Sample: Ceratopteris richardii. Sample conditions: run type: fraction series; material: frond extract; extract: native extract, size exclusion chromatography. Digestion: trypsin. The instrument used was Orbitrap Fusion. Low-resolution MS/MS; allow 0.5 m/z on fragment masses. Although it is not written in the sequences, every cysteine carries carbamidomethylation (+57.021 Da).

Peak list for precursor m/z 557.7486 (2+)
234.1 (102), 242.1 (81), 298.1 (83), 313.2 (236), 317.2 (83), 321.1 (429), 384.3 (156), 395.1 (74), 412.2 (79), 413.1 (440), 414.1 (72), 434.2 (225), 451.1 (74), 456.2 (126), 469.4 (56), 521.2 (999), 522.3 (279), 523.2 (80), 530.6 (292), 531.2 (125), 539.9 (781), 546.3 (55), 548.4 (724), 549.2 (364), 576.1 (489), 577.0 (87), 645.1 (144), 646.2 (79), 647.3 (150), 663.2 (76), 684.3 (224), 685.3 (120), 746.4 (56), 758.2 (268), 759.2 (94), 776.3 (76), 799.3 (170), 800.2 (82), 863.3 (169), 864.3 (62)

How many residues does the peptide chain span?
10 amino acid residues.

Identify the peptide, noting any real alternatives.
EGEDYSLSSK - high, 99%

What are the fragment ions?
{"y2": 234.1, "b3-H2O": 298.1, "y3": 321.1, "b4-H2O": 413.1, "y4": 434.2, "y5": 521.2, "y5 isotope": 522.3, "precursor-H2O 2+": 548.4, "b5-H2O": 576.1, "b5-H2O isotope": 577.0, "b6-H2O": 663.2, "y6": 684.3, "y6 isotope": 685.3, "b7-H2O": 776.3, "y7": 799.3, "y7 isotope": 800.2, "b8-H2O": 863.3}

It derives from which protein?
Puromycin-sensitive aminopeptidase (KP509_03G019600, A0A8T2UXW5), residues 186 to 195; the same sequence is also encoded elsewhere (other genes: 2).

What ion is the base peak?
m/z 521.2 = y5; the last 5 residues (SLSSK), charge 1+.

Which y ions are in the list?
y2, y3, y4, y5, y6 and y7.

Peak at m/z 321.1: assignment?
mz=321.1; ion=y3; description=the last 3 residues (SSK), charge 1+